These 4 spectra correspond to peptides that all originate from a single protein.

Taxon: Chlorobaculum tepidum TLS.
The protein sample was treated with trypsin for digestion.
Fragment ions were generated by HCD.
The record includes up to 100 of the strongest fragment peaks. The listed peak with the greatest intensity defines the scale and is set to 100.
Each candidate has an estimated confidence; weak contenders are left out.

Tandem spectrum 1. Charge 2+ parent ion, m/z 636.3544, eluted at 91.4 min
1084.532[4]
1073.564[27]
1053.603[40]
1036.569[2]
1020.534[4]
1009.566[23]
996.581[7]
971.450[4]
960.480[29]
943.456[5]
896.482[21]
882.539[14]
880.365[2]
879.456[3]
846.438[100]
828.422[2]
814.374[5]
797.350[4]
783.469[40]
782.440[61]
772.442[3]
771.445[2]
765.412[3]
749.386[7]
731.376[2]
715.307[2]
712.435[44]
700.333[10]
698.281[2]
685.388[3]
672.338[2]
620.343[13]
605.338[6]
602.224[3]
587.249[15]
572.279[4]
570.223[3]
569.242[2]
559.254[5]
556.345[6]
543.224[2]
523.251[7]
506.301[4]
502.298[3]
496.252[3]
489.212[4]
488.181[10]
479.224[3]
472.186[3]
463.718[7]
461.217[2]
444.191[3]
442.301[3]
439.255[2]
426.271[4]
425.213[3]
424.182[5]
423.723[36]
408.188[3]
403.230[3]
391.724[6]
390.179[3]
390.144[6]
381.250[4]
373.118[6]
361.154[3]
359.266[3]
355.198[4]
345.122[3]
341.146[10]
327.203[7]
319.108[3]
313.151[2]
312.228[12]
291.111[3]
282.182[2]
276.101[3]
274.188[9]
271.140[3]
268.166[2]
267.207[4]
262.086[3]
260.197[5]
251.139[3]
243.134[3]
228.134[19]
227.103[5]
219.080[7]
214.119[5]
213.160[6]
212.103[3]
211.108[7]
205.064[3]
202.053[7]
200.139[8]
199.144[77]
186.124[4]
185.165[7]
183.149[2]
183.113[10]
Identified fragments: b2 at 199.144, y2 at 260.197, b3 at 312.228, VLN internal at 327.203, NPE internal at 341.146, y3 at 359.266, NM[Oxidation]V internal at 361.154, y7-CH4SO^2 at 391.724, y7^2 at 423.723, b4 at 426.271, y4-CH4SO at 442.301, PENM[Oxidation] internal at 488.181, y4 at 506.301, y5-CH4SO at 556.345, PENM[Oxidation]V internal at 587.249, y5 at 620.343, y6-CH4SO at 685.388, PENM[Oxidation]VI internal at 700.333, y6-H2O at 731.376, y6 at 749.386, y7-CH4SO at 782.440, y7-H2O at 828.422, y7 at 846.438, y8-CH4SO at 896.482, y8-NH3 at 943.456, y8 at 960.480, y9-CH4SO at 1009.566, y9 at 1073.564
Sequence: VVLNPENM[Oxidation]VIK (99%)
Probable co-eluting peptide: AM[Oxidation]GNVAPLVEVR/2 at m/z 636.34, with b2 at 219.080, y2 at 274.188, b3 at 276.101, b4 at 390.144, y3 at 403.230, b5 at 489.212, y4 at 502.298, y6 at 712.435, y7 at 783.469, y8 at 882.539, y9 at 996.581, y10 at 1053.603

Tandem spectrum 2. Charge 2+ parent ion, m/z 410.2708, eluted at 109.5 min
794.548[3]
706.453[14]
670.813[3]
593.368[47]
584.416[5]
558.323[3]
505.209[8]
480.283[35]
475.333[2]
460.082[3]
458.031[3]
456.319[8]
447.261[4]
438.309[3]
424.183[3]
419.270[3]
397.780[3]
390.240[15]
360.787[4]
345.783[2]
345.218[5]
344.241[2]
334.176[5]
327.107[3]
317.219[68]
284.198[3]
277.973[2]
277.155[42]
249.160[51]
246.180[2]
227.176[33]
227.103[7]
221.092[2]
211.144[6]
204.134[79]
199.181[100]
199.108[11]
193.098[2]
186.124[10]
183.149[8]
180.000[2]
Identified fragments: y2-H2O at 186.124, a2 at 199.181, y2 at 204.134, b2 at 227.176, LY-CO internal at 249.160, LY internal at 277.155, y3 at 317.219, YLG internal at 334.176, y6-NH3^2 at 345.218, ILY internal at 390.240, LYLG internal at 447.261, y4 at 480.283, y5 at 593.368, y6 at 706.453
Sequence: IILYLGK (99%)

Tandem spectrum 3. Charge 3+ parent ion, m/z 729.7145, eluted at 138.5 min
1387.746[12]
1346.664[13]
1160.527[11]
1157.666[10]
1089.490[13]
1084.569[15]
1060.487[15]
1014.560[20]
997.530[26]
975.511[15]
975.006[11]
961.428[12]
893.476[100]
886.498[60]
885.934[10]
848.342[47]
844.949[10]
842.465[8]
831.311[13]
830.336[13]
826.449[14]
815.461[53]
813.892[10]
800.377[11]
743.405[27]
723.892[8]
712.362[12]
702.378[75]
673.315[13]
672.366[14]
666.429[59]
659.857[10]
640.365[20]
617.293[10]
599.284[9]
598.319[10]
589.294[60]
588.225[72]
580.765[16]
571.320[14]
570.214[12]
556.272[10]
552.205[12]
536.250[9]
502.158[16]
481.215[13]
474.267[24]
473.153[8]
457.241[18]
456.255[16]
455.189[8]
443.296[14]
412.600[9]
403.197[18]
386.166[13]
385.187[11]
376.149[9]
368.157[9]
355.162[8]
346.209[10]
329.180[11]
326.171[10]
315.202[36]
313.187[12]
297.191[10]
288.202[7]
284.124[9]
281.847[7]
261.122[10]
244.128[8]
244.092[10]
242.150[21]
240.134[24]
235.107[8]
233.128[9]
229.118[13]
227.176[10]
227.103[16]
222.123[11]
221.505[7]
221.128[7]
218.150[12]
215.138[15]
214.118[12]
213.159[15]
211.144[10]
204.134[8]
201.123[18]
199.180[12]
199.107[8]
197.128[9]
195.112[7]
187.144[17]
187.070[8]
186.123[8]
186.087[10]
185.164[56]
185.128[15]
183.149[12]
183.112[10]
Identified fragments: a2 at 185.164, y2-NH3 at 201.123, b2 at 213.159, y2 at 218.150, LQA internal at 313.187, y3-NH3 at 329.180, y3 at 346.209, DPY internal at 376.149, PSNS internal at 386.166, y4-H2O at 456.255, y4-NH3 at 457.241, y4 at 474.267, PSNSSD internal at 588.225, y5 at 589.294, b6 at 598.319, y6 at 702.378, b8 at 800.377, y7 at 815.461, y8 at 886.498, y9-NH3 at 997.530, y9 at 1014.560, b10 at 1060.487, y12 at 1387.746
Sequence: VLPSNSSDPYLQALIDQQAK (99%)

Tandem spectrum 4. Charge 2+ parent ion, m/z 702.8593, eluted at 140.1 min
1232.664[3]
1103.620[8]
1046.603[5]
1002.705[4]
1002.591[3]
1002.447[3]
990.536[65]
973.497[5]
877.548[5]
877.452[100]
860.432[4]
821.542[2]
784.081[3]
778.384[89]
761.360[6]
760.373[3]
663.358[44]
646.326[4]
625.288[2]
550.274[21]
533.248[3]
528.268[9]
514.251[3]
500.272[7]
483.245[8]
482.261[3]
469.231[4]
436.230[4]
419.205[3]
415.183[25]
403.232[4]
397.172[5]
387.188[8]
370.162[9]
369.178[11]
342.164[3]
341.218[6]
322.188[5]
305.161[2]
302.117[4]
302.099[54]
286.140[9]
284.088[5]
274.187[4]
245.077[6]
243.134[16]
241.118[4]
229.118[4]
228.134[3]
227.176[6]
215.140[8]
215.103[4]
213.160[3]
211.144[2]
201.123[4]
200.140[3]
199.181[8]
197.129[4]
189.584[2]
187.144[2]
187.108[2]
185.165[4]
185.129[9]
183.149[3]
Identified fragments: LV-CO internal at 185.165, VD-CO internal at 187.108, LL-CO internal at 199.181, IN-CO internal at 200.140, DI-CO internal at 201.123, LV internal at 213.160, VD internal at 215.103, EL-CO internal at 215.140, LL internal at 227.176, IN internal at 228.134, DI internal at 229.118, EL internal at 243.134, DE internal at 245.077, b3-H2O at 284.088, b3 at 302.099, y2-NH3 at 305.161, y2 at 322.188, a4 at 387.188, b4-H2O at 397.172, b4 at 415.183, y3-NH3 at 419.205, y3 at 436.230, a5 at 500.272, b5 at 528.268, y4-NH3 at 533.248, y4 at 550.274, y5-NH3 at 646.326, y5 at 663.358, y6-H2O at 760.373, y6-NH3 at 761.360, y6 at 778.384, y7-NH3 at 860.432, y7 at 877.452, y8 at 990.536, y9 at 1103.620, y10 at 1232.664
Sequence: GDELLVDINNFR (99%)

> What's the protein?
arsenite-transporting ATPase (CT1939, Q8KB52).

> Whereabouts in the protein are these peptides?
IILYLGK (3-9), VVLNPENMVIK (207-217), VLPSNSSDPYLQALIDQQAK (241-260), GDELLVDINNFR (343-354).

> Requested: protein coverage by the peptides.
The sequence coverage is 50 of 384 residues, equal to 13%.